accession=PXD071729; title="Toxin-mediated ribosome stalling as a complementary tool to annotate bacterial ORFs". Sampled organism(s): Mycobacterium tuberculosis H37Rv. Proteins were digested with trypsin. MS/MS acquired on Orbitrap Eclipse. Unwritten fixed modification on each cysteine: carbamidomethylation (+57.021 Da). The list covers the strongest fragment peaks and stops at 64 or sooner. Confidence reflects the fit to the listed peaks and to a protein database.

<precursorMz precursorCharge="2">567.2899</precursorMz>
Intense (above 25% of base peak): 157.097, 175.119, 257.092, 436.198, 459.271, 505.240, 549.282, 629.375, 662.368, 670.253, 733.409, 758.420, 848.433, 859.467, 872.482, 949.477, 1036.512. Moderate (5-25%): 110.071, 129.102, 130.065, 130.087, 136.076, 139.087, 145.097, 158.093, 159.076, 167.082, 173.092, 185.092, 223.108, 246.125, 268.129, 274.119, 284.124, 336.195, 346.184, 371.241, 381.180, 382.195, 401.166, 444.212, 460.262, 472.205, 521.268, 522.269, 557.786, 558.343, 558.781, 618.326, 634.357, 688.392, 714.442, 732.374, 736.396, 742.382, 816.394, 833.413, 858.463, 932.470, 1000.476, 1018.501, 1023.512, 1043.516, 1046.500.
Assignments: 175.119: y1, 436.198: y3, 549.282: y4, 662.368: y5, 733.409: y6, 848.433: y7, 949.477: y8, 1036.512: y9, 185.092: b2, 401.166: b4, 472.205: b5, 158.093: y1-NH3, 1018.501: y9-H2O, 167.082: b2-H2O, 268.129: b3-H2O, 157.097: a2, 444.212: a5
Leading candidate: PSTDAILTCR (0.90)
Calculated monoisotopic mass: 1132.5547 Da
Bond coverage: 8 of 9
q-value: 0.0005
Protein: Polyribonucleotide nucleotidyltransferase (pnp, P9WI57)
Position in protein: 96-105
Order not shown by the fragments: T8-C9